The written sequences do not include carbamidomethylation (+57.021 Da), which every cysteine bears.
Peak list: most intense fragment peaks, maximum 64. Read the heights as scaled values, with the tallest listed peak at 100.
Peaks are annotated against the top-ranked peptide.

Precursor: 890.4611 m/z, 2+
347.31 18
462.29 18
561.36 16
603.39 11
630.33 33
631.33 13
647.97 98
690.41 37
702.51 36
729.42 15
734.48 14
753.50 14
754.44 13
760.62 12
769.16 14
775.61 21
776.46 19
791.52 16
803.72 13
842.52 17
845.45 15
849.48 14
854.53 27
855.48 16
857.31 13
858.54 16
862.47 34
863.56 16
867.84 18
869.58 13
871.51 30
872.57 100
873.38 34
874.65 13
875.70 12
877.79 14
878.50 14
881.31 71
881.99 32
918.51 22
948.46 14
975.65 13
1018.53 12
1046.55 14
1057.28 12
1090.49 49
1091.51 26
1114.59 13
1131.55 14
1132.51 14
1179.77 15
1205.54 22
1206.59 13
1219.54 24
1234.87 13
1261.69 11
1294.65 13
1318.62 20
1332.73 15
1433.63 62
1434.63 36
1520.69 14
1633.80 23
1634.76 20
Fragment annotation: 347.31 y3, 462.29 y4, 561.36 y5, 690.41 y6, 862.47 y8, 1018.53 y9, 1131.55 y10, 1294.65 y11, 647.97 y11^2, 918.51 b8, 975.65 b9, 1090.49 b10, 1219.54 b11, 1318.62 b12, 1433.63 b13, 1520.69 b14, 1633.80 b15, 1114.59 y10-NH3, 734.48 a7, 881.31 prec-H2O^2, 863.56 y8 iso1, 1091.51 b10 iso1, 1434.63 b13 iso1, 1634.76 b15 iso1
Proposed peptide: GSLLDYLRGDEVDSLK
Confidence: 99%
Molecular formula: C77H126N20O28
Calculated monoisotopic mass: 1778.9050 Da
Precursor error: +1.5 ppm
Explained intensity: 47%
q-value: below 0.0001
Measured neutral mass: 1778.908 Da
Residues whose order the peaks leave open: G1-D5

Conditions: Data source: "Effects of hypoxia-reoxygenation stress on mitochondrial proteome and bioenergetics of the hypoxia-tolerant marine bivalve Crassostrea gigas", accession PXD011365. Material from Magallana gigas was analysed. Sample details: material: gill mitochondria; extract: phosphoprotein-enriched mitochondrial proteins. Digestion of the proteins employed trypsin. Low-resolution MS/MS; allow 0.5 m/z on fragment masses.